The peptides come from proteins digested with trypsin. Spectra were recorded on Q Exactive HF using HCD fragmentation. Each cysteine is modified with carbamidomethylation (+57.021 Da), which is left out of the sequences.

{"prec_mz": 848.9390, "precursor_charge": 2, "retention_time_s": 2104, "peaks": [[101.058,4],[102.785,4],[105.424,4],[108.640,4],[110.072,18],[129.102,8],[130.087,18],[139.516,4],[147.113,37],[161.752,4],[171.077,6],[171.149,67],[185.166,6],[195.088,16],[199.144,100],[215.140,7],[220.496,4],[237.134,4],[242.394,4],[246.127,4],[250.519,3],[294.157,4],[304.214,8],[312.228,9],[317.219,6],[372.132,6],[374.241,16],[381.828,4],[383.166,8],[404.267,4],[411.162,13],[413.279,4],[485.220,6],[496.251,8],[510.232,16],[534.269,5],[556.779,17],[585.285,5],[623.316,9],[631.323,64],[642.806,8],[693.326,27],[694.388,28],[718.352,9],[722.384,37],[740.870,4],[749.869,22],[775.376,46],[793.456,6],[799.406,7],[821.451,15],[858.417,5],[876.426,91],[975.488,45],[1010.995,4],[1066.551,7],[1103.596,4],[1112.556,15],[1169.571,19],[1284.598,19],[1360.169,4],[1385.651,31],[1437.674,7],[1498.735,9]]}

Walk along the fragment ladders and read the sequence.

The precursor at m/z 848.9390 with charge 2+ has a neutral mass of 1695.863 Da.

In the y series, reading runs from the C-terminus and begins at water plus a proton (19.018):
y1 147.113: +128.095 = K
y3 317.219: +170.106 = possibly A + V, or G + L/I
y4 374.241: +57.022 = G
y5 534.269: +160.028 = C(+57.02)
y6 631.323: +97.054 = P
y7 718.352: +87.029 = S
y8 775.376: +57.024 = G
y9 876.426: +101.050 = T
y10 975.488: +99.062 = V
y11 1112.556: +137.068 = H
y12 1169.571: +57.015 = G
y13 1284.598: +115.027 = D
y14 1385.651: +101.053 = T
y15 1498.735: +113.084 = L/I
Last y ion to MH+: 198.14 = perhaps V + V

The b ions, taken from the N-terminus, build up from a proton (1.007):
b2 199.144: +198.137 = perhaps V + V
b3 312.228: +113.084 = L/I
b4 413.279: +101.051 = T
b ion 722.384: +309.105 = a gap, left open
b ion 821.451: +99.067 = V
b ion 1066.551: +245.100 = possibly M + N
b ion 1437.674: +371.123 = a gap, left open
From the end of the b ladder to the whole peptide (MH+, less water): 241.19 = possibly K + L/I

Given the precursor mass, the b ion at 1437.674 and the y ion at 317.219 break bonds that are 57.02 apart: G
Given the precursor mass, the b ion at 1437.674 and the y ion at 147.113 break bonds that are 113.09 apart: L/I

These singly charged ions give only part of the sequence: <gap 198.137>LTDGHVTGSPCGGLK. L is written for L/I.

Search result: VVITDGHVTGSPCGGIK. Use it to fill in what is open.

Gap 198.137 -> VV (198.137)
Its calculated mass is 1695.861 Da, and the precursor gives 1695.863.

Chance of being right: 99%
Assignments:
199.144 b(2)
876.426 y(9)
171.149 a(2)
631.323 y(6)
775.376 y(8)
975.488 y(10)
722.384 b(7)
147.113 y(1)
1385.651 y(14)
694.388 a(7)
693.326 y(14)^2
749.869 y(15)^2
1169.571 y(12)
1284.598 y(13)
110.072 imm. H
130.087 y(1)-17
556.779 y(11)^2
374.241 y(4)
195.088 internal GH
821.451 b(8)
1112.556 y(11)
411.162 internal TDGH
312.228 b(3)
718.352 y(7)
1498.735 y(15)
642.806 y(13)^2
129.102 y(1)-18
1066.551 b(11)
1437.674 b(15)
215.140 internal IT
799.406 y(16)^2
485.220 internal PCGGI
317.219 y(3)
793.456 a(8)
372.132 internal PCGG
585.285 y(12)^2
858.417 y(9)-18
534.269 y(5)
237.134 internal HV
740.870 y(15)-18^2
294.157 internal GHV
413.279 b(4)